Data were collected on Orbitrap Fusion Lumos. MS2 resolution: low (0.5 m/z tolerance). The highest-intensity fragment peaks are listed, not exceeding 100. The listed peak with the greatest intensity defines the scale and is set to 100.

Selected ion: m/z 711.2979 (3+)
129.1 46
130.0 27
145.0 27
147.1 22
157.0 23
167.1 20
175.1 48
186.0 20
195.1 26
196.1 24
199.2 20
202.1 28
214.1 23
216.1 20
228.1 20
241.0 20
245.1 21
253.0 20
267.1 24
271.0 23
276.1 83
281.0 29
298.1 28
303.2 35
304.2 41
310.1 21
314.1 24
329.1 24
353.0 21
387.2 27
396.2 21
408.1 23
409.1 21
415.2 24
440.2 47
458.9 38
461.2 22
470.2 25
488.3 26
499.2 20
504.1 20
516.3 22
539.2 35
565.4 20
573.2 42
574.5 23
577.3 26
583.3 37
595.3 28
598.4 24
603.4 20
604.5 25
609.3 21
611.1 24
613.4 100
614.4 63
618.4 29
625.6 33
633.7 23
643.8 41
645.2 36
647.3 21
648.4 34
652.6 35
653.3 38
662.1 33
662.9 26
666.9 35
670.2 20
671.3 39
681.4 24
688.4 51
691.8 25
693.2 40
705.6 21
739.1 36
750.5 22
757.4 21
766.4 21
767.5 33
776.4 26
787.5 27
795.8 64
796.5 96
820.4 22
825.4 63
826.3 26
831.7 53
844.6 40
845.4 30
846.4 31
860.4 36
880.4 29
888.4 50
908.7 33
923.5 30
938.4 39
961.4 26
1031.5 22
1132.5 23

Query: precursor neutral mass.
2130.872 Da, i.e. (m/z − 1.00728) × 3.

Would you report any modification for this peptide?
Modified: yes (phosphorylation on S19).

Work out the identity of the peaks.
175.1 is y1 +R, 304.2 is y2 +E, 504.1 is y4 +AE, 671.3 is y5 +S(+79.97), 923.5 is y7 +HD, 880.4 is y17^2, 908.7 is y18^2 +G, 625.6 is y19^3 +G, 415.2 is y3-H2O, 573.2 is y5-H3PO4, 688.4 is y6-H3PO4, 825.4 is y7-H3PO4, 938.4 is y8-H3PO4, 1132.5 is y10-H3PO4, 241.0 is b4-H2O, 298.1 is b5-H2O, 705.6 is precursor-H2O^3, 826.3 is y7-H3PO4 M+1

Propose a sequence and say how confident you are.
GGGSGGAGGGSSLGHLHDS(+79.97)AEER, confident, 99%

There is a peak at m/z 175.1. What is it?
The ion y1 gives the peak at m/z 175.1; it corresponds to the last residue (R), charge 1+.

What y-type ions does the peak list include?
y1, y2, y4, y5, y7, y17, y18 and y19.

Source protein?
Potassium/sodium hyperpolarization-activated cyclic nucleotide-gated channel 4 (Hcn4, O70507), residues 107 to 129.